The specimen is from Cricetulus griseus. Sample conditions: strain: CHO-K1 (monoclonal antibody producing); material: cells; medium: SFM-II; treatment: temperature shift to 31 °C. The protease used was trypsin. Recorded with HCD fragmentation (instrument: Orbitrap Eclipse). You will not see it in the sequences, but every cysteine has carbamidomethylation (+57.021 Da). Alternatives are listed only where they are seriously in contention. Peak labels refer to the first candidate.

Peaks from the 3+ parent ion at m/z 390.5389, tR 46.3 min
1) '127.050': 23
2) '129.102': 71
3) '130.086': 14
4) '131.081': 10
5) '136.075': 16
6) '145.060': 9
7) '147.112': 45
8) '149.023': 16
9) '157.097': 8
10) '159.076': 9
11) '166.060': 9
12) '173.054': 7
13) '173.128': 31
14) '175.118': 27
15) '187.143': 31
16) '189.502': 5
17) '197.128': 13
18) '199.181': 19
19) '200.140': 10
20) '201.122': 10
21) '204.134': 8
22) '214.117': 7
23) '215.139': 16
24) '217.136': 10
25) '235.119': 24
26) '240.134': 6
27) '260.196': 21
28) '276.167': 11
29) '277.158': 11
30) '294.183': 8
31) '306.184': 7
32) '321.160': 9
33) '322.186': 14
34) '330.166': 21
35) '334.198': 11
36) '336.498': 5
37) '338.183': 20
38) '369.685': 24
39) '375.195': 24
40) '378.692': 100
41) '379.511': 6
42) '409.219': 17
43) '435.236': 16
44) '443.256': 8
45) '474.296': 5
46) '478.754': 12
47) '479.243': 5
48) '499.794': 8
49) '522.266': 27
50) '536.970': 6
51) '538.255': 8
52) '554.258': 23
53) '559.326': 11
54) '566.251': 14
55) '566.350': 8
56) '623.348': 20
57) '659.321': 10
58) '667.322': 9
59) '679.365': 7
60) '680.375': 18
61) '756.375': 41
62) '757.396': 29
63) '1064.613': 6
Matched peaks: y1 175.118 | y2 338.183 | y3 435.236 | y4 522.266 | y5 659.321 | y5²⁺ 330.166 | y6 756.375 | y6²⁺ 378.692 | y8²⁺ 478.754 | b3 214.117 | y2-NH3 321.160 | y6-H2O²⁺ 369.685 | imm. Y 136.075
Assignment: GGVSIPHSPYR
Estimated confidence: almost certain, 99%
Lower-ranked matches: nothing close
Modified residues: none
Precursor error: -3.4 ppm
Share of listed intensity explained: 31%
Bond coverage: 7 of 10
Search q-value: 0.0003